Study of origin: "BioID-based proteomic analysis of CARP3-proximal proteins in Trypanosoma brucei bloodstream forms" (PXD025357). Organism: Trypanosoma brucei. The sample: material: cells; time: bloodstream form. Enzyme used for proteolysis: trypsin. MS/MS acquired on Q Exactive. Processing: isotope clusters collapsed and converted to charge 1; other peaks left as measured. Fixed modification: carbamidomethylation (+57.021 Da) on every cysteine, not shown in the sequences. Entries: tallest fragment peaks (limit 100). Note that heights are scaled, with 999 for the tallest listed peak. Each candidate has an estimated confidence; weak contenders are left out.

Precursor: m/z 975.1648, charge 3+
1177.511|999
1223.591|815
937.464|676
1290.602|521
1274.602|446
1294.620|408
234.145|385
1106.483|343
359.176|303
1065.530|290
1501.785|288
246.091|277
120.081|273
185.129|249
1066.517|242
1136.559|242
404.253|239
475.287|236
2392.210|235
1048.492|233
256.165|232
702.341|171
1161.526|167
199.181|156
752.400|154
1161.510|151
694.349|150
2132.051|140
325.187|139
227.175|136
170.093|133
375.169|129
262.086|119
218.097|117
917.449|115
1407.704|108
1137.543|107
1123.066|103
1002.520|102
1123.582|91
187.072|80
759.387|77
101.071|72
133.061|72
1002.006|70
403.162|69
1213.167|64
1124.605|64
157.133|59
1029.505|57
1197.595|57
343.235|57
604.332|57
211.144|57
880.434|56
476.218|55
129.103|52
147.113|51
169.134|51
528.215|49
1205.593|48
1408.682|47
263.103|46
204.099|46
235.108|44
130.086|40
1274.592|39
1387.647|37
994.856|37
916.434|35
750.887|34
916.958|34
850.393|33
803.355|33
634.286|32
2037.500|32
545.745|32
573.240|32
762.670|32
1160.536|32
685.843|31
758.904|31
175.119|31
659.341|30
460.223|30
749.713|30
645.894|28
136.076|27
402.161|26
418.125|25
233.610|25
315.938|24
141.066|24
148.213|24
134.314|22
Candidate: NM(ox)ITGTSQADAAILIIASAQGEFEAGISK
Confidence in the match: very strong
Chemical formula: C125H207N33O45S; Calculated monoisotopic mass: 2922.4645 Da; Precursor error: +2.8 ppm; Backbone bonds with an ion: 19 of 28; Protein's organism: Trypanosoma brucei; Precursor neutral mass: 2922.473 Da; Stretches of unproven order: N1-M2, G5-T6, S7-A11, E22-F23, G26-I27
What each peak is:
mz,ion
1177.511,b(12)
1223.591,y(12)
937.464,y(9)
1290.602,b(13)
1294.620,y(13)
234.145,y(2)
1106.483,b(11)
1065.530,y(10)
120.081,imm(F)
185.129,AI internal
1136.559,y(11)
404.253,y(4)
475.287,y(5)
1048.492,y(10)-NH3
256.165,AAI internal
199.181,IL-CO internal
227.175,IL internal
375.169,b(3)
262.086,b(2)
1407.704,y(14)
187.072,AD internal
101.071,imm(Q)
157.133,AI-CO internal
604.332,y(6)
880.434,y(8)
476.218,b(4)
129.103,y(1)-H2O
147.113,y(1)
1205.593,y(12)-H2O
130.086,y(1)-NH3
634.286,b(6)
402.161,SQAD internal